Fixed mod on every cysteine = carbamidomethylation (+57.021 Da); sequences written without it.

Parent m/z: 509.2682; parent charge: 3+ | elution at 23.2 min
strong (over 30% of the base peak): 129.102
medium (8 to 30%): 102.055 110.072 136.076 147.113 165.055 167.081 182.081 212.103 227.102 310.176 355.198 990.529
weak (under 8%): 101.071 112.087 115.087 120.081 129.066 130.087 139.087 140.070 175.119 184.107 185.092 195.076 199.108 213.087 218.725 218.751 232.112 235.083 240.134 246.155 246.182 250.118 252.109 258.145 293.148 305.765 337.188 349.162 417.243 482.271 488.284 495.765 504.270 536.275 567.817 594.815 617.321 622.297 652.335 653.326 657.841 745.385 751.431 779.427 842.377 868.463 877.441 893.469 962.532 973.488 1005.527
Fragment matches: {"y1": 182.081, "y2": 310.176, "y4": 536.275, "b2": 212.103, "b3": 349.162, "b5": 652.335, "b8": 877.441, "b9": 990.529, "b9^2": 495.765, "y2-NH3": 293.148, "b2-NH3": 195.076, "b9-NH3": 973.488, "a2": 184.107, "a9": 962.532, "internal-PEK-H2O": 337.188, "internal-PEK": 355.198, "E immonium": 102.055, "H immonium": 110.072, "R-NH3 immonium": 112.087, "F immonium": 120.081, "Y immonium": 136.076}
Putative IDs:
1. PNHFRPAGLPEKY (confident, 99%)
Mods: none; Formula: C71H104N20O18; Calculated monoisotopic mass: 1524.7837 Da; Matched intensity: 38%; Bond coverage: 7 of 12; Measured neutral mass: 1524.783 Da; Cleavage: one end was not made by the enzyme

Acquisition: Material from Homo sapiens was analysed. Recorded for this sample: material: HDL from plasma; clinical group: hemodialysis, non-diabetic. The protease used was trypsin. Which instrument? Q Exactive.